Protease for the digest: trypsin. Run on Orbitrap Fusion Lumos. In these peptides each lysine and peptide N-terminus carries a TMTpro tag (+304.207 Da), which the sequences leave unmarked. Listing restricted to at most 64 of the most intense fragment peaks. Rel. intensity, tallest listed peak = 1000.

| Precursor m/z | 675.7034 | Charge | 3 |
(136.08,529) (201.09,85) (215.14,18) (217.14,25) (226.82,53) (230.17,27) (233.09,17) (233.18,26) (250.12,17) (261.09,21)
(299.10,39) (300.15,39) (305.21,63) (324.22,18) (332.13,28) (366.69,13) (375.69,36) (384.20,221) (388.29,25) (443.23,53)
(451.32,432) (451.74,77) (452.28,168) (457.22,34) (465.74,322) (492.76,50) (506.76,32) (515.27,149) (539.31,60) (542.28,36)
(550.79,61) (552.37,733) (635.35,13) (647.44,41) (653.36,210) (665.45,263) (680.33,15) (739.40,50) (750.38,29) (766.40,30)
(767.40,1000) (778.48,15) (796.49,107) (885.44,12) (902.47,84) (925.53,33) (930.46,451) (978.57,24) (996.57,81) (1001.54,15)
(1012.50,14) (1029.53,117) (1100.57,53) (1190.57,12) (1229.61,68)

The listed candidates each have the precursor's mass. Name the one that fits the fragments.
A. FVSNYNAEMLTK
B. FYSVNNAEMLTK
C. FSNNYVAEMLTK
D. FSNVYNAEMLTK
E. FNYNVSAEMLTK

It is C, FSNNYVAEMLTK. Count of matched b and y ions: 10 for A, 10 for B, 14 for C, 12 for D and 10 for E.

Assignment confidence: 99%
Ion assignments:
* 767.40 = b4+
* 552.37 = y2+
* 136.08 = imm. Y
* 930.46 = b5+
* 451.32 = y1+
* 665.45 = y3+
* 653.36 = b3+
* 452.28 = b1+
* 1029.53 = b6+
* 796.49 = y4+
* 201.09 = internal AE
* 902.47 = a5+
* 996.57 = y6+
* 1229.61 = b8+
* 305.21 = whole tag
* 539.31 = b2+
* 1100.57 = b7+
* 739.40 = a4+
* 647.44 = y3-H2O+
* 300.15 = internal VAE
* 925.53 = y5+
* 750.38 = b4-NH3+
* 332.13 = internal AEM
* 978.57 = y6-H2O+
* 261.09 = internal EM
* 215.14 = internal LT
* 324.22 = y3-H2O++
* 233.09 = internal EM-CO
* 778.48 = y4-H2O+
* 1001.54 = a6+
* 1012.50 = b6-NH3+
* 635.35 = b3-H2O+